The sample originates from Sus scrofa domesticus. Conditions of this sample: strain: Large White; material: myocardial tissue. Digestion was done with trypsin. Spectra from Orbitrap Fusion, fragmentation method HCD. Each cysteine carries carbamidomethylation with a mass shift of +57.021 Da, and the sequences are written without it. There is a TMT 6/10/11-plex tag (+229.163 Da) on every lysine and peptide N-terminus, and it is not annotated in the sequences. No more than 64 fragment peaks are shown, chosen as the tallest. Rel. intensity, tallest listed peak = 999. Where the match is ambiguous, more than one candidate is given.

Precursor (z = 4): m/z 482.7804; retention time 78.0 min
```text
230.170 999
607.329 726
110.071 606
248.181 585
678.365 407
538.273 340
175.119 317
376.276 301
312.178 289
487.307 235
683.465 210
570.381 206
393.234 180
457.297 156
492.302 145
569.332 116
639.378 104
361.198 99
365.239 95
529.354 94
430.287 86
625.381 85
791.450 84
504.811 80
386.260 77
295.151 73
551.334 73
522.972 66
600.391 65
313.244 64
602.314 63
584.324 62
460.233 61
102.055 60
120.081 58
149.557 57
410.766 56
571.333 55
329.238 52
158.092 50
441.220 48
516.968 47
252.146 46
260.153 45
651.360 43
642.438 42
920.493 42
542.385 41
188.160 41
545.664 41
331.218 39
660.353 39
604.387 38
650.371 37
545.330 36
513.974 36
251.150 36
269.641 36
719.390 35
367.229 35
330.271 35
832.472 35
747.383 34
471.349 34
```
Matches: {"YVDALEKLPEHR": "99%"}
Modifications: only the fixed ones; Formula: C82[13C]8H144N20[15N]2O24; Calculated monoisotopic mass: 1927.0933 Da; Cleavages seen: 11 of 11; Source protein: Inactive ADP-ribosyltransferase ARH2 (ADPRHL1, A0A4X1U197); Location: 87-98; Neutral mass: 1927.092 Da; Order not fixed by the main ion series: none
Matched peaks: 102.055 = imm E, 110.071 = imm H, 158.092 = y1-NH3, 175.119 = y1, 230.170 = tag ion, 269.641 = y4++, 295.151 = y2-NH3, 312.178 = y2, 365.239 = a1, 393.234 = b1, 441.220 = y3, 471.349 = internal KL, 487.307 = internal EK, 492.302 = b2, 504.811 = y6++, 538.273 = y4, 569.332 = y7++, 600.391 = internal LEK, 607.329 = b3, 639.378 = b7++, 650.371 = a4, 651.360 = y5, 660.353 = b4-H2O, 678.365 = b4, 791.450 = b5, 920.493 = b6